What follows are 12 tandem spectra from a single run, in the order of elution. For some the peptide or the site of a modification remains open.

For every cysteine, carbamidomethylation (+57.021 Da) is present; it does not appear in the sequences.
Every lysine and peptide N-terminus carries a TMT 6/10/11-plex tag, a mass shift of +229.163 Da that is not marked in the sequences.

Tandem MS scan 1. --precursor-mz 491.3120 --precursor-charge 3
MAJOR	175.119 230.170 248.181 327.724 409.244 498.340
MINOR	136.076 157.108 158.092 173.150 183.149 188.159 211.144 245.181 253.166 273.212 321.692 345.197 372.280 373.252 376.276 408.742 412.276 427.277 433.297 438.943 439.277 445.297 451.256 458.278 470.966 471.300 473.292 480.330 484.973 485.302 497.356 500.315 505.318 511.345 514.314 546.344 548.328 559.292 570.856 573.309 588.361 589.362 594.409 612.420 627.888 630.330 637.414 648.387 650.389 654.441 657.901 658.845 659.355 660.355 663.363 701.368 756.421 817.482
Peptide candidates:
#1 DKDPILRR as its M+1 isotope (confidence 95%)
Monoisotopic mass: 1469.9084 Da
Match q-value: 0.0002
Order taken from the database: K2-D3, P4-I5
Annotated peaks:
y1-H2O 157.108
y1-NH3 158.092
y1 175.119
cleaved tag 230.170
y5(2+) 327.724
b1 345.197
b3(2+) 409.244
y3-NH3 427.277
internal PILR 480.330
precursor-H2O(3+) 484.973
precursor-NH3(3+) 485.302
b5(2+) 514.314
b6(2+) 570.856
y5-NH3 637.414
y5 654.441
b3 817.482

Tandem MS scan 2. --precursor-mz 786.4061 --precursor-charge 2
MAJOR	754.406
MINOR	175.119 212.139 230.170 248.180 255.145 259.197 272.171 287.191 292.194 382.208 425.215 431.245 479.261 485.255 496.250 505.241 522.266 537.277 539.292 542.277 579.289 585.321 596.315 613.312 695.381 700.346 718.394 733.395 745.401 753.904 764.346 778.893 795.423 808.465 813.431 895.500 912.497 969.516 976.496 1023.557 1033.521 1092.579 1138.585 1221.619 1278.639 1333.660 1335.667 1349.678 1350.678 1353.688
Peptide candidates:
#1 GM[Oxidation]DGASIVGPP[Oxidation]GPR (confidence 70%)
Annotated peaks:
y1 175.119
cleaved tag 230.170
y2-NH3 255.145
a1 259.197
y2 272.171
b1 287.191
y4-NH3 425.215
b3-CH4SO 485.255
y5-NH3 522.266
y5 539.292
b4-CH4SO 542.277
y6-NH3 579.289
y6 596.315
b5-CH4SO 613.312
y7 695.381
b6-CH4SO 700.346
precursor-CH4SO(2+) 754.406
b6 764.346
y8 808.465
b7-CH4SO 813.431
y9 895.500
b8-CH4SO 912.497
b9-CH4SO 969.516
b8 976.496
y11 1023.557
b9 1033.521
y12 1138.585
y13-CH4SO 1221.619

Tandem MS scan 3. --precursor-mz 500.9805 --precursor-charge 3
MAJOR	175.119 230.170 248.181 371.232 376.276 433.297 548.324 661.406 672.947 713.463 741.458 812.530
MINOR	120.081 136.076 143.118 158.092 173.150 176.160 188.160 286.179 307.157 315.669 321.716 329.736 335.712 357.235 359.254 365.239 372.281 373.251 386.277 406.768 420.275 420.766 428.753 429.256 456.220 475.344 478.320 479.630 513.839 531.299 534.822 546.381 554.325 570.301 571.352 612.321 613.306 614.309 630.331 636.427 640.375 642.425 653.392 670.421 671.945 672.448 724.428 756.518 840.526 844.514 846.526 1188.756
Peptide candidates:
#1 RGAGVAVLN[Deamidated]GK (confidence 99%)
Monoisotopic mass: 1499.9190 Da
Error: +0.5 ppm
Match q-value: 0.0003
Order taken from the database: R1-G4
Annotated peaks:
cleaved tag 230.170
b4(2+) 286.179
b5(2+) 335.712
b6(2+) 371.232
y1 376.276
b7(2+) 420.766
y2 433.297
y3-NH3 531.299
b9(2+) 534.822
y3 548.324
b4-NH3 554.325
b4 571.352
a5 642.425
b5-NH3 653.392
y4 661.406
b5 670.421
a6 713.463
b6-NH3 724.428
b6 741.458
a7 812.530
b7 840.526

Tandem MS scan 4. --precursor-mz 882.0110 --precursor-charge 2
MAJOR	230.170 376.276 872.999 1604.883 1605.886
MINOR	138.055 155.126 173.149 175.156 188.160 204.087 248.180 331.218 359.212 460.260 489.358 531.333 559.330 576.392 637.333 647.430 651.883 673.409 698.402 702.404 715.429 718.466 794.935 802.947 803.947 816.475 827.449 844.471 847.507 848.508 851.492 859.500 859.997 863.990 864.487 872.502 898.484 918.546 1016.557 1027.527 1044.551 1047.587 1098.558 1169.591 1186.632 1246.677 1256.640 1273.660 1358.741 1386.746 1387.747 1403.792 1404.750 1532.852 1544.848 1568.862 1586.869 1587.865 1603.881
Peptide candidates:
#1 ETVREAEAASIK as its M+1 isotope (confidence 99%)
Monoisotopic mass: 1761.0038 Da
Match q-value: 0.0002
Order taken from the database: none
Annotated peaks:
cleaved tag 230.170
a1 331.218
b1 359.212
y1 376.276
b2 460.260
y2 489.358
a3 531.333
b3 559.330
y3 576.392
b10(2+) 637.333
y4 647.430
y10(2+) 651.883
b4-NH3 698.402
y11(2+) 702.404
b4 715.429
y5 718.466
a5 816.475
b5-NH3 827.449
b5 844.471
y6 847.507
y6 isotope 848.508
precursor-H2O(2+) 872.502
precursor-NH3(2+) 872.999
b6-NH3 898.484
y7 918.546
a7 1016.557
b7-NH3 1027.527
b7 1044.551
y8 1047.587
b8-NH3 1098.558
b9-NH3 1169.591
b9 1186.632
b10-NH3 1256.640
b10 1273.660
a11 1358.741
b11 1386.746
b11 isotope 1387.747

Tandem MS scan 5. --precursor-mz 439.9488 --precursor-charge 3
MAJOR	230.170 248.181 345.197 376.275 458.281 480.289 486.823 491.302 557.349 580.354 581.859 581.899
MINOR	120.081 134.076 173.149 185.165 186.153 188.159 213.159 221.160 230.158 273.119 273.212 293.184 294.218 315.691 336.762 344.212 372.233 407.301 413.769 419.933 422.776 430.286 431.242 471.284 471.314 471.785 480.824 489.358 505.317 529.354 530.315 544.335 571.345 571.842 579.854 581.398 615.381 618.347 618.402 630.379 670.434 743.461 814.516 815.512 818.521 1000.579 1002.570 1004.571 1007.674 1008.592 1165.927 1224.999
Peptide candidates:
#1 DLVIRDK as its M+1 isotope (confidence 99%)
Monoisotopic mass: 1315.8229 Da
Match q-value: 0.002
Order taken from the database: none
Annotated peaks:
internal LV-CO 185.165
internal LV 213.159
cleaved tag 230.170
y3-NH3(2+) 315.691
b1 345.197
y4-NH3(2+) 372.233
y1 376.275
b5(2+) 413.769
y5(2+) 430.286
b2 458.281
b6(2+) 471.284
b6(2+) isotope 471.785
y6(2+) 486.823
y2 491.302
a3 529.354
b3 557.349
y3-NH3 630.379
b4 670.434
y4-NH3 743.461

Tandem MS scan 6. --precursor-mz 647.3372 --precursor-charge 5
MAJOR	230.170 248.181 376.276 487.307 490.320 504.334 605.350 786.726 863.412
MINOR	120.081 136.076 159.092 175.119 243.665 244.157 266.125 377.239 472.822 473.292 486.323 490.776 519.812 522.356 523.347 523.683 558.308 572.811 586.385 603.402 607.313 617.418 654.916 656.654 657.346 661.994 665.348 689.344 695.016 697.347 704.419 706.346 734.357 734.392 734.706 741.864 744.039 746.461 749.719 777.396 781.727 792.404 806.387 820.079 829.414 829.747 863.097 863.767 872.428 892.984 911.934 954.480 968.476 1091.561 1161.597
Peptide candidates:
#1 FLDEQAIDREHERDVFQ[Deamidated]QEIQK (confidence 40%)
#2 FLDEQAIDREHERDVFQQ[Deamidated]EIQK (confidence 35%)
#3 FLDEQAIDREHERDVFQQEIQK as its M+1 isotope (confidence 10%)
Annotated peaks for the first candidate:
imm F 120.081
cleaved tag 230.170
y2-NH3(2+) 244.157
y1 376.276
b1 377.239
y2-H2O 486.323
y2-NH3 487.307
b2 490.320
y2 504.334
b3 605.350
y3 617.418
b14(3+) 661.994
b15(3+) 695.016
b4 734.392
b16(3+) 744.039
y4 746.461
b11(2+) 792.404
b18(3+) 829.747
b8 1161.597

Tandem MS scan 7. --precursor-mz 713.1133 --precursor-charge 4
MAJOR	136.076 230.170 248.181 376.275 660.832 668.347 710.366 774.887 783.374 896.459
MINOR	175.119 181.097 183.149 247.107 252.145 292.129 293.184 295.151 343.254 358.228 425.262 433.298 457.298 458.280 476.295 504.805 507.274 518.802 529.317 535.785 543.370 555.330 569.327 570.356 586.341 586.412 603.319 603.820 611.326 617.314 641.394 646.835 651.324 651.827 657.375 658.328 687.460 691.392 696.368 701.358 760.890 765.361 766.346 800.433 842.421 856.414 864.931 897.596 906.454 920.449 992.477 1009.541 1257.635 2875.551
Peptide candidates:
#1 CERPLQGYSVEYQLLN[Deamidated]GGELHR as its M+1 isotope (confidence 90%)
Monoisotopic mass: 2847.4177 Da
Order taken from the database: C1-Q6, G18-E19, L20-H21
Annotated peaks:
imm Y 136.076
y1 175.119
cleaved tag 230.170
internal YQ 292.129
y2-NH3 295.151
y3 425.262
b6(2+) 507.274
b7(2+) 535.785
y5 611.326
b8(2+) 617.314
y6-NH3 651.324
b9-H2O(2+) 651.827
b9(2+) 660.832
y6 668.347
b10-H2O(2+) 701.358
b10(2+) 710.366
y7-H2O 765.361
y7-NH3 766.346
b11(2+) 774.887
y7 783.374
b12(2+) 856.414
y8 896.459
b13(2+) 920.449
y9 1009.541

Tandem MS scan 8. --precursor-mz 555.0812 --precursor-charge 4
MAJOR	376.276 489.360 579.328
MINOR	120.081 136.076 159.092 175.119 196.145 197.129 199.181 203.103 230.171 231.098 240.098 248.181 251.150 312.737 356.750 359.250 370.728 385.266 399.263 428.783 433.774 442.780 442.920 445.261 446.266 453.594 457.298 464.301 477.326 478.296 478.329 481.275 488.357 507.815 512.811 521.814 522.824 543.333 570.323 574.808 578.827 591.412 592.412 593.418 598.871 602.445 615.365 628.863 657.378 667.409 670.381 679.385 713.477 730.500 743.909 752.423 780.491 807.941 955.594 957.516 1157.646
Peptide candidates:
#1 RLQGLSASDVTEQIIK as its M+1 isotope (confidence 99%)
Monoisotopic mass: 2215.2942 Da
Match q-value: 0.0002
Order taken from the database: R1-L5
Annotated peaks:
internal TE-CO 203.103
cleaved tag 230.171
internal TE 231.098
y1-NH3 359.250
y1 376.276
b5(2+) 399.263
b6-H2O(2+) 433.774
b6(2+) 442.780
b7(2+) 478.296
y2 489.360
b8-H2O(2+) 512.811
b8(2+) 521.814
b9-H2O(2+) 570.323
b9(2+) 579.328
y3 602.445
b10(2+) 628.863
b4-NH3 667.409
b11-H2O(2+) 670.381
b11(2+) 679.385
y4-NH3 713.477
y4 730.500
b12(2+) 743.909
b5-NH3 780.491
b13(2+) 807.941
b7 955.594
b9 1157.646

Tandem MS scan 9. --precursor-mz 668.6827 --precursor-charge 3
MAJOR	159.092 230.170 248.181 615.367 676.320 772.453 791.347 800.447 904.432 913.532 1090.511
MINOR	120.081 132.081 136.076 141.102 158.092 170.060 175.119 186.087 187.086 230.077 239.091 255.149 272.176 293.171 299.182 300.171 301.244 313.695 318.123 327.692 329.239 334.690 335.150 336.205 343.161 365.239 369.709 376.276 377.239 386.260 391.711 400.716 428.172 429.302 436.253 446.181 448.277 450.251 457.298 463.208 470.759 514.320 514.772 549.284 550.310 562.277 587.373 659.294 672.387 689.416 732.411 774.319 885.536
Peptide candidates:
#1 VGAGTGQIWLDNVQCR as its M+1 isotope (confidence 99%)
Monoisotopic mass: 2002.0257 Da
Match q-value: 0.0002
Order taken from the database: none
Annotated peaks:
y1-NH3 158.092
imm W 159.092
y1 175.119
internal GQ 186.087
internal DN 230.077
cleaved tag 230.170
internal IW-CO 272.176
internal IW 300.171
a1 301.244
y2-NH3 318.123
b1 329.239
y2 335.150
internal LDN 343.161
b2 386.260
a3 429.302
y3-NH3 446.181
b3 457.298
y3 463.208
b4 514.320
y4 562.277
a5 587.373
b5 615.367
y5-NH3 659.294
b6 672.387
y5 676.320
a7 772.453
y6-NH3 774.319
y6 791.347
b7 800.447
a8 885.536
y7 904.432
b8 913.532
y8 1090.511

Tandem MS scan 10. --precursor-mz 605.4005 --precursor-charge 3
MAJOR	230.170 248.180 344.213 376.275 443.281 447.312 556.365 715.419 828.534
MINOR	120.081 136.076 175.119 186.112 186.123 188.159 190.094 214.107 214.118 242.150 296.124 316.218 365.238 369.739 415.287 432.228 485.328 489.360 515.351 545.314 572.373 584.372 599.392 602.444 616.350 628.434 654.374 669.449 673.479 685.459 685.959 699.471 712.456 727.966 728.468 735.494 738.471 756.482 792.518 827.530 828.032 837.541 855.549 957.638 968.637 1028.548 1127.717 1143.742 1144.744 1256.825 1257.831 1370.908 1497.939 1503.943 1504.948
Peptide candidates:
#1 NVLISVLQAIRK as its M+2 isotope (confidence 99%)
Monoisotopic mass: 1811.1762 Da
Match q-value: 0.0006
Order taken from the database: Q8-R11
Annotated peaks:
cleaved tag 230.170
a1 316.218
b1 344.213
y1 376.275
a2 415.287
b2 443.281
y2-NH3 515.351
b3 556.365
y8(2+) 572.373
y3-NH3 628.434
b4 669.449
y10(2+) 685.459
y10(2+) isotope 685.959
y4-NH3 699.471
b5-H2O 738.471
b5 756.482
y5-NH3 827.530
y5-NH3 isotope 828.534
b6-H2O 837.541
b6 855.549
y6 957.638
b7 968.637
y8 1143.742
y8 isotope 1144.744
y9 1256.825
y9 isotope 1257.831

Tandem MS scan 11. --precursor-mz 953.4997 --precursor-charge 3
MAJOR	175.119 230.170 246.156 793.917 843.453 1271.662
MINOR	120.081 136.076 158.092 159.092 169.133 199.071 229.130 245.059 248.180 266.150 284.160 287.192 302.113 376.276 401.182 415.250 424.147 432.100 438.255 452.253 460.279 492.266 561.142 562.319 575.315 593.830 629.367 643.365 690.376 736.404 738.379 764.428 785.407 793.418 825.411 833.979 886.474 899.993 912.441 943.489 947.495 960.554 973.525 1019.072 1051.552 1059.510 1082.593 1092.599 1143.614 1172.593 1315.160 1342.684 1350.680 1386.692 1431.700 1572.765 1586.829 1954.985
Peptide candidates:
#1 GQFQGRPVSVWDVLFSSYLSEAR as its M+1 isotope (confidence 99%)
Monoisotopic mass: 2856.4762 Da
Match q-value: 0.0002
Order taken from the database: G5-R6, P7-S9, L19-E21
Annotated peaks:
imm F 120.081
imm Y 136.076
y1-NH3 158.092
imm W 159.092
y1 175.119
y2-NH3 229.130
cleaved tag 230.170
y2 246.156
internal PVS-H2O 266.150
internal PVS 284.160
b1 287.192
internal WD 302.113
internal VWD 401.182
b2 415.250
b6(2+) 452.253
b7-NH3(2+) 492.266
b3 562.319
y5 575.315
b9(2+) 593.830
b10(2+) 643.365
b4 690.376
b11(2+) 736.404
y6 738.379
b12-NH3(2+) 785.407
b12(2+) 793.917
y7 825.411
b13(2+) 843.453
b6-NH3 886.474
b14(2+) 899.993
y8 912.441
precursor-NH3(3+) 947.495
b15(2+) 973.525
b17-H2O(2+) 1051.552
y9 1059.510
b8-NH3 1082.593
y10 1172.593
y11 1271.662
y12 1386.692
y13 1572.765
b12 1586.829
y17 1954.985

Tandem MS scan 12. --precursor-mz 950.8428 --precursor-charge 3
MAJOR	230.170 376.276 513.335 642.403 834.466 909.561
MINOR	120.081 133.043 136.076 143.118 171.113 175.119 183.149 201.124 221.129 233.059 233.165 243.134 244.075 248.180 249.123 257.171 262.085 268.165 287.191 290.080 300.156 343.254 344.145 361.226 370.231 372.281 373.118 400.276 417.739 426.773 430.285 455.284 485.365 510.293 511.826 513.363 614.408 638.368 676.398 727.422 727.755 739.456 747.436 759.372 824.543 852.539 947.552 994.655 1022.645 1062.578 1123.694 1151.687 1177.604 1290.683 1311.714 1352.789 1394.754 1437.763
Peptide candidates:
#1 GLLEPLGLECTFIDDISAYHK as its M+1 isotope (confidence 99%)
Monoisotopic mass: 2848.5087 Da
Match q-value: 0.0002
Order taken from the database: none
Annotated peaks:
imm F 120.081
imm C(cam) 133.043
imm Y 136.076
internal LG-CO 143.118
internal LG 171.113
internal IS 201.124
internal TF-CO 221.129
cleaved tag 230.170
internal LE 243.134
internal CT-H2O 244.075
internal TF 249.123
y2(2+) 257.171
internal CT 262.085
internal PLG 268.165
b1 287.191
internal EC 290.080
internal GLE 300.156
internal IDD 344.145
a2 372.281
y1 376.276
b2 400.276
y5(2+) 417.739
a3 485.365
internal PLGLE 510.293
y2 513.335
b3 513.363
a4 614.408
b4 642.403
y3 676.398
b5 739.456
y4 747.436
a6 824.543
y5 834.466
b6 852.539
b7 909.561
y6 947.552
a8 994.655
b8 1022.645
y7 1062.578
a9 1123.694
b9 1151.687
y8 1177.604
y9 1290.683
b10 1311.714
b11-H2O 1394.754
y10 1437.763

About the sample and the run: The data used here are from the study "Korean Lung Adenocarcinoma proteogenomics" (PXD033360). Organism(s): Homo sapiens. Experimental condition: material: lung tissue; clinical group: never-smoker lung adenocarcinoma without EGFR or ALK alteration; extract: tryptic peptides, high-pH reversed-phase fraction, global proteome; fraction: 1. Digestion protease: trypsin. Acquisition details: instrument Q Exactive, fragmentation HCD.